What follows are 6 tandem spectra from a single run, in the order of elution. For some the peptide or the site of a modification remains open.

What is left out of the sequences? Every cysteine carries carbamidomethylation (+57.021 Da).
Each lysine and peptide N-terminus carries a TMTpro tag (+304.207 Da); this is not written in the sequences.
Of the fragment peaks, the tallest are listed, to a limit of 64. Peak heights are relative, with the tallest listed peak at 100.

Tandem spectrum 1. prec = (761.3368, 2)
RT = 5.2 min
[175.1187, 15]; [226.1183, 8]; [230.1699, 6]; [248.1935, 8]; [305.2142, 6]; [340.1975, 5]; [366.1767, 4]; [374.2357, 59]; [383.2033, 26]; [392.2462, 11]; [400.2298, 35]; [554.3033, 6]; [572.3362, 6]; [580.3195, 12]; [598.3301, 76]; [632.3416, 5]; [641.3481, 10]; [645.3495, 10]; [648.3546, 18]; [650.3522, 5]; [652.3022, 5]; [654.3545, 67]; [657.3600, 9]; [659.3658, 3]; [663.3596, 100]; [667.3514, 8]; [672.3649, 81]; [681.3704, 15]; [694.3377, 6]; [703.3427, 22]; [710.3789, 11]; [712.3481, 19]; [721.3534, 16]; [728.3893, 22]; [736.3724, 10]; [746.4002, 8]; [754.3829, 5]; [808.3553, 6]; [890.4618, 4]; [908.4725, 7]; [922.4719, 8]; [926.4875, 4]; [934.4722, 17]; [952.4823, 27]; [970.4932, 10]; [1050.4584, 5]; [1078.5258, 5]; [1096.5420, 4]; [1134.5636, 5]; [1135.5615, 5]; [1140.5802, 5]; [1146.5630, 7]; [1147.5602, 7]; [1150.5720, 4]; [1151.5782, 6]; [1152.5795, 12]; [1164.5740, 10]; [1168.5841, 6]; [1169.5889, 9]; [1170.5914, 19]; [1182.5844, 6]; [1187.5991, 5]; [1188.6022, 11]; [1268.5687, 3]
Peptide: S[+79.9663]PTSS[+79.9663]PTPQR [probable]; else S[+79.9663]PTSSPT[+79.9663]PQR [outside chance]
Same sequence; the site is what is uncertain.
Elemental formula: C51[13C]7H99N15[15N]2O26P2; Theoretical neutral mass: 1520.6598 Da; Organism: Homo sapiens; Measured neutral mass: 1520.659 Da; Residues whose order the peaks leave open: P2-S5, P6-T7, P8-Q9
Explained peaks under the best match: 598.3301 = y5; 400.2298 = y3; 952.4823 = y9-H3PO4; 383.2033 = y3-NH3; 712.3481 = precursor-H3PO4^2+; 175.1187 = y1; 580.3195 = y5-H2O; 667.3514 = y6-H3PO4; 305.2142 = cleaved tag; 572.3362 = b3-H3PO4; 1050.4584 = y9; 652.3022 = b3-H2O; 754.3829 = y7-H3PO4; 659.3658 = b4-H3PO4

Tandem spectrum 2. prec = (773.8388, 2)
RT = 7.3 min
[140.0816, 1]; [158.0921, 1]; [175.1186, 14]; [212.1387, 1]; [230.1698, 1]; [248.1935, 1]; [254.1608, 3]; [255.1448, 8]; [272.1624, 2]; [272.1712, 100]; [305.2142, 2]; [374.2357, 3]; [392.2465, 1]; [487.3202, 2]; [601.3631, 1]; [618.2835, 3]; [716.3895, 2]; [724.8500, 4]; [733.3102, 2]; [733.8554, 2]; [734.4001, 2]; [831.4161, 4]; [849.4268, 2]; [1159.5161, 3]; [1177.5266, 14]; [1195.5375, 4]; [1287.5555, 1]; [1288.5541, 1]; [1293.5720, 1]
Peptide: S[+79.9663]LNDDGSSDPR [secure]
Elemental formula: C52[13C]7H97N16[15N]2O28P; Theoretical neutral mass: 1545.6633 Da; Organism: Homo sapiens; Measured neutral mass: 1545.663 Da; Residues whose order the peaks leave open: S1-D4, G6-D9
Explained peaks: 272.1712 = y2; 175.1186 = y1; 1177.5266 = b9-H3PO4; 255.1448 = y2-NH3; 724.8500 = precursor-H3PO4^2+; 831.4161 = b5-H3PO4; 618.2835 = y6; 254.1608 = y2-H2O; 716.3895 = b4-H3PO4; 305.2142 = cleaved tag; 487.3202 = b2-H3PO4; 733.3102 = y7; 158.0921 = y1-NH3; 601.3631 = b3-H3PO4

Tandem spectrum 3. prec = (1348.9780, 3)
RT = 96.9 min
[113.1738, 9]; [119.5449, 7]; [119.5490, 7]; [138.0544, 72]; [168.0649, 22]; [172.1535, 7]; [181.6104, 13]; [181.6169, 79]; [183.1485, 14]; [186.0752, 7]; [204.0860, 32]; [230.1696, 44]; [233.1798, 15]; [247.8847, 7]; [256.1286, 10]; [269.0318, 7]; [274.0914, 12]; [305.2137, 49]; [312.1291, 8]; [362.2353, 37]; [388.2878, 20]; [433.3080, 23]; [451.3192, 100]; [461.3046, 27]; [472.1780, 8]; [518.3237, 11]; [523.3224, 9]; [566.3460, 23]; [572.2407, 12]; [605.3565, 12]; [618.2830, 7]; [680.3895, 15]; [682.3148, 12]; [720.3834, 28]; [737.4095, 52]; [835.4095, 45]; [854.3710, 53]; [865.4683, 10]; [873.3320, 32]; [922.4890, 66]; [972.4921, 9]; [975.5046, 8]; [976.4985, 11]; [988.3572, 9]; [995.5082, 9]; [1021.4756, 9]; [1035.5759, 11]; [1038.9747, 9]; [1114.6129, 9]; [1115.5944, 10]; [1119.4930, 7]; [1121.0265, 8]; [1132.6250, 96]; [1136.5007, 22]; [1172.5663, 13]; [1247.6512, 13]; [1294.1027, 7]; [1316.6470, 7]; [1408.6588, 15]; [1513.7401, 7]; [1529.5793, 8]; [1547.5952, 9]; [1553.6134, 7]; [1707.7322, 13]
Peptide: GVGSDDGEDENRGDIPASIS[+79.9663]LSEIDPLGQGNDK [outside chance]; else GVGSDDGEDENRGDIPASISLS[+79.9663]EIDPLGQGNDK [outside chance]; else GVGSDDGEDENRGDIPAS[+79.9663]ISLSEIDPLGQGNDK [outside chance]
Same sequence; the site is what is uncertain.
Organism: Homo sapiens; Measured neutral mass: 4043.912 Da
Explained peaks under the best match: 451.3192 = y1; 1132.6250 = y8; 922.4890 = y6; 854.3710 = b14^2+; 737.4095 = y4; 305.2137 = cleaved tag; 835.4095 = b6; 362.2353 = b1; 720.3834 = b5; 461.3046 = b2; 433.3080 = a2; 566.3460 = y2; 1136.5007 = b9; 680.3895 = y3; 1707.7322 = b14; 1247.6512 = y9; 605.3565 = b4; 1035.5759 = y7; 518.3237 = b3; 256.1286 = int. PAS; 1115.5944 = y8-NH3; 865.4683 = y5; 1114.6129 = y8-H2O; 1021.4756 = b8; 1294.1027 = b23-H3PO4^2+

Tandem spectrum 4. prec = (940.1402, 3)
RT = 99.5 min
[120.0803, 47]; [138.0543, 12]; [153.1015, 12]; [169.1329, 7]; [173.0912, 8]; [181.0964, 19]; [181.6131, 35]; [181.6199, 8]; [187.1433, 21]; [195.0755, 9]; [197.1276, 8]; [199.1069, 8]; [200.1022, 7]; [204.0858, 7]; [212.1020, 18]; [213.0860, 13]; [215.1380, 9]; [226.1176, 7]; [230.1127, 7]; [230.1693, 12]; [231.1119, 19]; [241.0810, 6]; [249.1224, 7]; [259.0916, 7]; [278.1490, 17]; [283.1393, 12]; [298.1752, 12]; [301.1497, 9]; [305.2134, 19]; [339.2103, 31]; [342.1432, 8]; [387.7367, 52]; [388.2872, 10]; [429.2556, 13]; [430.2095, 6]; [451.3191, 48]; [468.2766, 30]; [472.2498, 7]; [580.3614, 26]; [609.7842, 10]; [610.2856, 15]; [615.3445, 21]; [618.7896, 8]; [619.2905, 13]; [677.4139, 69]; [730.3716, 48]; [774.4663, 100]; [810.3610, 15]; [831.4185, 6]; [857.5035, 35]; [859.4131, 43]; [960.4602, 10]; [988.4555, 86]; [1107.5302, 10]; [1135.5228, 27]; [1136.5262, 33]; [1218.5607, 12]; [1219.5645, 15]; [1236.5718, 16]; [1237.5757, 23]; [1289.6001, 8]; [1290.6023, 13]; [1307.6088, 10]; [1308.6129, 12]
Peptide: YFDEEFTAQTITIT[+79.9663]PPEK [probable]
Elemental formula: C114[13C]14H195N22[15N]4O42P; Theoretical neutral mass: 2817.4011 Da; Organism: Homo sapiens; Measured neutral mass: 2817.399 Da; Residues whose order the peaks leave open: Q9-T14
Explained peaks: 774.4663 = y4; 988.4555 = b5; 677.4139 = y3; 387.7367 = y4^2+; 730.3716 = b3; 451.3191 = y1; 120.0803 = immonium F; 859.4131 = b4; 857.5035 = y5-H3PO4; 1136.5262 = b6 13C; 339.2103 = y3^2+; 468.2766 = b1; 1135.5228 = b6; 580.3614 = y2; 1237.5757 = b7 13C; 615.3445 = b2; 187.1433 = int. TI-CO; 231.1119 = int. FT-H2O; 305.2134 = cleaved tag; 212.1020 = int. QT-H2O; 1236.5718 = b7; 1219.5645 = b7-H2O 13C; 429.2556 = y5-H3PO4^2+; 1308.6129 = b8 13C; 1218.5607 = b7-H2O; 283.1393 = int. TAQ-H2O; 1107.5302 = a6; 960.4602 = a5; 1307.6088 = b8; 301.1497 = int. TAQ; 215.1380 = int. TI; 173.0912 = int. TA; 1289.6001 = b8-H2O; 197.1276 = int. TI-H2O; 249.1224 = int. FT; 259.0916 = int. EE; 200.1022 = int. AQ; 230.1127 = int. QT; 831.4185 = a4; 241.0810 = int. EE-H2O

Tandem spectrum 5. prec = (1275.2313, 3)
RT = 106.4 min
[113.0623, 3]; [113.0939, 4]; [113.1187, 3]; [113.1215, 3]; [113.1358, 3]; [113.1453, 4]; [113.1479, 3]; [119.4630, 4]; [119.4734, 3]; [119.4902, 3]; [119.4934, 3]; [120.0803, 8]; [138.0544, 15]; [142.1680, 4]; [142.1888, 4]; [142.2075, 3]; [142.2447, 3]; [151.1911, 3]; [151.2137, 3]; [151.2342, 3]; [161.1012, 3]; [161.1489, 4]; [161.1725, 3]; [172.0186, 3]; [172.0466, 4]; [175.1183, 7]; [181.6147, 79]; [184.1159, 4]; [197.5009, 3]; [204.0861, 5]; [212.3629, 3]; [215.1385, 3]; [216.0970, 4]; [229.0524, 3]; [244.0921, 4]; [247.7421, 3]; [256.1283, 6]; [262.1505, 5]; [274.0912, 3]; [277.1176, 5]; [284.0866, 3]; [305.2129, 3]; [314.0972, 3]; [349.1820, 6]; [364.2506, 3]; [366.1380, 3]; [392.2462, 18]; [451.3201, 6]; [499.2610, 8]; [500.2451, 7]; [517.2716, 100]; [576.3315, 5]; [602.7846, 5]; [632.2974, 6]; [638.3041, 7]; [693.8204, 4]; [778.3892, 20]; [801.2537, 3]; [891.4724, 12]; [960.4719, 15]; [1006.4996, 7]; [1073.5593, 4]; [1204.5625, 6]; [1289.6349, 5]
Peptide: SPSSDLDT[+79.9663]DAEGDDFELLDQSELSQLDPASSR [probable]
Elemental formula: C149[13C]7H245N38[15N]2O69P; Theoretical neutral mass: 3822.6805 Da; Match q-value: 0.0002; Organism: Homo sapiens; Measured neutral mass: 3822.672 Da; Residues whose order the peaks leave open: P2-S3, S4-D5, T8-Q20, S21-E22, S24-L26, P28-A29
Explained peaks: 517.2716 = y5; 778.3892 = b5; 392.2462 = b1; 960.4719 = y9; 891.4724 = b6; 499.2610 = y5-H2O; 120.0803 = immonium F; 500.2451 = y5-NH3; 175.1183 = y1; 1006.4996 = b7; 256.1283 = int. PAS; 349.1820 = y3; 632.2974 = y6; 1204.5625 = b9-H3PO4; 262.1505 = y2; 576.3315 = b3; 277.1176 = int. FE; 1289.6349 = y12; 244.0921 = int. DQ; 1073.5593 = y10; 216.0970 = int. QS; 305.2129 = cleaved tag; 364.2506 = a1

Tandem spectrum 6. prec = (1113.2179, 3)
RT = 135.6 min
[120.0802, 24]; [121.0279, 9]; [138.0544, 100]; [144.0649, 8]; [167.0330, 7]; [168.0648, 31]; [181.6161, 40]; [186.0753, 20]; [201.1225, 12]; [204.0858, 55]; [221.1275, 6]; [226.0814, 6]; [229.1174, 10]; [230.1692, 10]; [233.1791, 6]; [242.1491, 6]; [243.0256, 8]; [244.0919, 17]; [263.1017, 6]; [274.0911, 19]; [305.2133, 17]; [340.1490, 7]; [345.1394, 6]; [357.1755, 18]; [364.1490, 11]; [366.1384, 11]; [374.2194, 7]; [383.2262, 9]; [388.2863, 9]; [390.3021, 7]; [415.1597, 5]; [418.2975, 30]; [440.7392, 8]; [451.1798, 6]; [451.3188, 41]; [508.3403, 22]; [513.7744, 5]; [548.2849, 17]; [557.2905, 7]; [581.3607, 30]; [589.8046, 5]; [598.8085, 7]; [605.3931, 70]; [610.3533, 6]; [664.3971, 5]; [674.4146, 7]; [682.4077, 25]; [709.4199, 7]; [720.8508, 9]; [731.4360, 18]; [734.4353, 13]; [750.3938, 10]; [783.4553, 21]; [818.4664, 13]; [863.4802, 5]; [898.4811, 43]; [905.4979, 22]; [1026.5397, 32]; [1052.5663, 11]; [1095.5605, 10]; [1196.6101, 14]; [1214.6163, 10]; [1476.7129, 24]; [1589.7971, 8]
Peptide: LYTTDQSTFDILQDLEFSSGS[+79.9663]PGK [secure]
Elemental formula: C133[13C]14H228N29[15N]4O52P; Theoretical neutral mass: 3336.6300 Da; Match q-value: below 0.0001; Organism: Homo sapiens; Measured neutral mass: 3336.632 Da; Residues whose order the peaks leave open: S7-T8, F9-D10, L12-S21
Explained peaks: 605.3931 = y3; 898.4811 = b5; 451.3188 = y1; 1026.5397 = b6; 418.2975 = b1; 581.3607 = b2; 682.4077 = b3; 1476.7129 = b10; 120.0802 = immonium F; 905.4979 = y7-H3PO4; 508.3403 = y2; 783.4553 = b4; 357.1755 = int. LQD; 731.4360 = y5-H3PO4; 305.2133 = cleaved tag; 244.0919 = int. DQ; 1196.6101 = b8-H2O; 818.4664 = y6-H3PO4; 201.1225 = int. DI-CO; 364.1490 = int. TFD; 1052.5663 = y8-H3PO4; 1095.5605 = b7-H2O; 1214.6163 = b8; 229.1174 = int. DI; 1589.7971 = b11; 390.3021 = a1; 674.4146 = y4-H3PO4; 451.1798 = int. STFD; 263.1017 = int. FD; 345.1394 = int. TDQ; 242.1491 = int. LQ; 664.3971 = b3-H2O

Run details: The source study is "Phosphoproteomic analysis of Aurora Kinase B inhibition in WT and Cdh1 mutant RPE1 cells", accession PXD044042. Sampled organism(s): Homo sapiens. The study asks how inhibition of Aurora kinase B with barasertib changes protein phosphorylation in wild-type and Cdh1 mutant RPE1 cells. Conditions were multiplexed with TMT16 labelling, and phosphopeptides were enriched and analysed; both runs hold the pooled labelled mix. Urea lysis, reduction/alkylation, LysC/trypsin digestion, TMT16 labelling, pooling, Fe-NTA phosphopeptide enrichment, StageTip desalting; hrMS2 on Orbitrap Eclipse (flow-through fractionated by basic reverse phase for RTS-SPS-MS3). enzyme=trypsin. Measured on Orbitrap Eclipse (HCD).